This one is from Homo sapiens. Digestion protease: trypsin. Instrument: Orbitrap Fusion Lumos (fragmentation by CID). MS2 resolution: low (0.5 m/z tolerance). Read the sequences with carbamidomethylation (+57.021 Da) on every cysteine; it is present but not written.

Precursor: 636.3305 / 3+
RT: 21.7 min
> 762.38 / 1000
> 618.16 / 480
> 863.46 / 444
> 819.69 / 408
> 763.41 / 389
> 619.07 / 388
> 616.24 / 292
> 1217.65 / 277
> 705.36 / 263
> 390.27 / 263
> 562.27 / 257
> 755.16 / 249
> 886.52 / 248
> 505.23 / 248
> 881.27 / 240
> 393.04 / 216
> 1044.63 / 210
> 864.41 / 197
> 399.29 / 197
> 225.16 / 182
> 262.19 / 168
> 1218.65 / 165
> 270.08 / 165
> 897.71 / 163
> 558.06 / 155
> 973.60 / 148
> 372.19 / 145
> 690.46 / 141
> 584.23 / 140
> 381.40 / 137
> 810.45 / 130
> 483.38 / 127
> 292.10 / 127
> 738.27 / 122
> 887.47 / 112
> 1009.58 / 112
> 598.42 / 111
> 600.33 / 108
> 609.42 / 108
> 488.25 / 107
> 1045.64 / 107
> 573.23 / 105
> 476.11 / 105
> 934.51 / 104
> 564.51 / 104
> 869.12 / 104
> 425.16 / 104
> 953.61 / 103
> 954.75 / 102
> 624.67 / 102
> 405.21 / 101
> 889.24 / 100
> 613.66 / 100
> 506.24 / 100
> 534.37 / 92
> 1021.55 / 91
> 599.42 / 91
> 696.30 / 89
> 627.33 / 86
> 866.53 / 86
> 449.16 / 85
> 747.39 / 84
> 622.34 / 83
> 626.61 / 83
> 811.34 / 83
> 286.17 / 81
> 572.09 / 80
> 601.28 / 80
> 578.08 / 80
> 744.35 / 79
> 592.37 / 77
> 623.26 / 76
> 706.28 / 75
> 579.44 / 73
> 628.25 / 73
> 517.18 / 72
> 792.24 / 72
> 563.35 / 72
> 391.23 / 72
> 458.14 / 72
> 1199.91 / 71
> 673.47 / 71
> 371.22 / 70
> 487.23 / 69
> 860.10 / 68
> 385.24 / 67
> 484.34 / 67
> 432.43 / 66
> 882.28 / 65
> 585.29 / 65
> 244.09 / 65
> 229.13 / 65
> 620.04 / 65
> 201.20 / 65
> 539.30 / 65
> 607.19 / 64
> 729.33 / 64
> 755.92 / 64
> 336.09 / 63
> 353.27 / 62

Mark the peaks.
262.19 -> y2, 390.27 -> y3, 505.23 -> y4, 705.36 -> y6, 353.27 -> y6++, 762.38 -> y7, 863.46 -> y8, 432.43 -> y8++, 934.51 -> y9, 1021.55 -> y10, 1217.65 -> y12, 609.42 -> y12++, 755.16 -> y14++, 819.69 -> y15++, 869.12 -> y16++, 897.71 -> y17++, 399.29 -> b4, 562.27 -> b5, 690.46 -> b6, 886.52 -> b8, 973.60 -> b9, 1044.63 -> b10, 881.27 -> b17++, 488.25 -> y4-NH3, 744.35 -> y7-H2O, 860.10 -> y16-H2O++, 564.51 -> b11-H2O++, 371.22 -> a4, 391.23 -> y3 isotope, 506.24 -> y4 isotope, 563.35 -> b5 isotope, 706.28 -> y6 isotope, 763.41 -> y7 isotope, 864.41 -> y8 isotope, 887.47 -> b8 isotope, 1045.64 -> b10 isotope, 1218.65 -> y12 isotope

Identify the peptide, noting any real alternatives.
IGVEYKPVSATGAEDKDK
Assignment confidence: confident, 99%